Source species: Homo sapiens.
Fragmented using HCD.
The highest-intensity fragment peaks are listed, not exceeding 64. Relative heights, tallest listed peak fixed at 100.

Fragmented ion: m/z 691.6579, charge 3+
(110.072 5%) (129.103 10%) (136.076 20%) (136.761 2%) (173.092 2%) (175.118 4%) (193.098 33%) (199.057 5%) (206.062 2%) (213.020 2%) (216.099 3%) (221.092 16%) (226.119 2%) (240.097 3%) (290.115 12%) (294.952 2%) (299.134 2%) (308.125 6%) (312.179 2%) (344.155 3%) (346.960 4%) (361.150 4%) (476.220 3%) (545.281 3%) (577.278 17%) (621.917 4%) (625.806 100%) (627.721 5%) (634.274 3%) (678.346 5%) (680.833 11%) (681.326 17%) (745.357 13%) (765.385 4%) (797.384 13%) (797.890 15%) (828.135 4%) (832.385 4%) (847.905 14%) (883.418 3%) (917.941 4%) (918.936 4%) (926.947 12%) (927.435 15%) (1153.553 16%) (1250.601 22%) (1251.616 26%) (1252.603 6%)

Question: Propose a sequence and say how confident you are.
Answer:
- GYSATSQQPPQYSHQTHR: 99%

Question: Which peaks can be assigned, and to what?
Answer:
  110.072 imm(H)
  136.076 imm(Y)
  173.092 int AT
  175.118 y1
  193.098 a2
  216.099 int SQ
  221.092 b2
  226.119 int QP
  290.115 b3-H2O
  308.125 b3
  312.179 y2
  344.155 int SQQ
  361.150 b4-H2O
  577.278 y9 2+
  625.806 y10 2+
  678.346 y5
  680.833 y11-H2O 2+
  681.326 y11-NH3 2+
  745.357 y12-NH3 2+
  765.385 y6
  797.384 y13 2+
  797.890 y13 2+ isotope
  847.905 y14 2+
  883.418 y15 2+
  917.941 y16-H2O 2+
  926.947 y16 2+
  1153.553 y9
  1250.601 y10

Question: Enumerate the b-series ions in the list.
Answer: b2 and b3.

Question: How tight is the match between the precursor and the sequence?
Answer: The computed m/z is 691.6559; the error is therefore +2.8 ppm.

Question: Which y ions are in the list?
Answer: y1, y2, y5, y6, y9, y10, y13, y14, y15 and y16.